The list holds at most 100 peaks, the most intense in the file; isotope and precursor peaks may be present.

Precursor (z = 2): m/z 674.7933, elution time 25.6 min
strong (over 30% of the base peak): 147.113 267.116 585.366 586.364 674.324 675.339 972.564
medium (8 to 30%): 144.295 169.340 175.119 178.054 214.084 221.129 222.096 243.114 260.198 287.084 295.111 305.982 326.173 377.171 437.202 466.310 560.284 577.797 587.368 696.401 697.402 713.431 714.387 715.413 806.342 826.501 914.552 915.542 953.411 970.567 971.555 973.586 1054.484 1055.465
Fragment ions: y1 +K = 147.11, y3 +DD = 377.17, y7 = 806.34, y8 +F = 953.41, y9 +T = 1054.48, b2 +MY = 295.11, a2 = 267.12
Rank 1: MYTFSDNIDDK (confidence 0.99)
Modifications: none
Formula: C58H85N13O22S
Monoisotopic mass: 1347.5653 Da
Share of listed intensity explained: 23%

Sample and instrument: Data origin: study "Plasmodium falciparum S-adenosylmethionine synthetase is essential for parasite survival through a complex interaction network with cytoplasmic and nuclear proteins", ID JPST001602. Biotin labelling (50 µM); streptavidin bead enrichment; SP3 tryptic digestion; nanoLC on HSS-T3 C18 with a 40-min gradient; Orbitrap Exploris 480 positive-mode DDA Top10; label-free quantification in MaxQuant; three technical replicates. Sample conditions: organism: Plasmodium falciparum; strain: NF54; extract: streptavidin pull-down of biotinylated proteins; method: nanoLC-MS/MS Orbitrap Exploris 480 DDA positive mode. The sample was digested using trypsin. The spectra were recorded with HCD fragmentation.